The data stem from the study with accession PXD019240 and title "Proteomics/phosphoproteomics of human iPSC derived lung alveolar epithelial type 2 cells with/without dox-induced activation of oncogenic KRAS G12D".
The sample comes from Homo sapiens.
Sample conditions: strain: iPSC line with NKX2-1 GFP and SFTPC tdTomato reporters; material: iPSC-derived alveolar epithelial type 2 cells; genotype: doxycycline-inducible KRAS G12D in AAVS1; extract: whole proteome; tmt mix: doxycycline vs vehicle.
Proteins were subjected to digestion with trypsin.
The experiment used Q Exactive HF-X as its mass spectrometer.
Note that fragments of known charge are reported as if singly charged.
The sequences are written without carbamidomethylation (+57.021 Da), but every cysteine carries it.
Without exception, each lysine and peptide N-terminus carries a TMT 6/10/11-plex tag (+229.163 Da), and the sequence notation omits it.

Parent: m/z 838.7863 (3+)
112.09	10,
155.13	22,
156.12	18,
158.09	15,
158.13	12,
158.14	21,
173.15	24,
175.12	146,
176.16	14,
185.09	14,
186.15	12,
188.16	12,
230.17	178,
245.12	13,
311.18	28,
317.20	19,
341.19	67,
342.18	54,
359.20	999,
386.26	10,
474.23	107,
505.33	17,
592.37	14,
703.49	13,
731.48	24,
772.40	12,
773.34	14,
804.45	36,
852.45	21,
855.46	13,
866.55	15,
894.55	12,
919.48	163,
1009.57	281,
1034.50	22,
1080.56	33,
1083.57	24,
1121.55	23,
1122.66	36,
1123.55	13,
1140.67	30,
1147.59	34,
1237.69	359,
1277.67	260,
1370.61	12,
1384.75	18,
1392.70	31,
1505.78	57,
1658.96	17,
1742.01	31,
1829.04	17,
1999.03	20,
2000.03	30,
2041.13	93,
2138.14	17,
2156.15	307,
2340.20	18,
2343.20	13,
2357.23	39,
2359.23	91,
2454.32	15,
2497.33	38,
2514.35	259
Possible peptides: {"SGKYDLDFKSPDDPSR": "almost certain"}
Mods: only the fixed ones
Formula: C103[13C]12H179N24[15N]3O35
Monoisotopic mass: 2513.3371 Da
Mass error: +0.0 ppm
Intensity explained: 80%
Bond coverage: 12 of 15
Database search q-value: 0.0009
Species: Homo sapiens
Precursor neutral mass: 2513.337 Da
Order not fixed by the main ion series: G2-K3, P11-D12, P14-S15
Fragment annotation: 175.12 (y1 +R), 359.20 (y3 +PS), 474.23 (y4 +D), 773.34 (y7 +SPD), 1277.67 (y9 +FK), 1392.70 (y10 +D), 1505.78 (y11 +L), 317.20 (b1 +S), 731.48 (b3 +GK), 894.55 (b4 +Y), 1009.57 (b5 +D), 1122.66 (b6 +L), 1237.69 (b7 +D), 1384.75 (b8 +F), 1742.01 (b9 +K), 1829.04 (b10 +S), 2041.13 (b12 +PD), 2156.15 (b13 +D), 158.09 (y1-NH3), 245.12 (y2-NH3), 341.19 (y3-H2O), 342.18 (y3-NH3), 2138.14 (b13-H2O), 703.49 (a3), 866.55 (a4), 2514.35 (p), 185.09 (internal-SP), 505.33 (internal-FK), 592.37 (internal-FKS), 112.09 (immonium R-NH3), 230.17 (cleaved tag)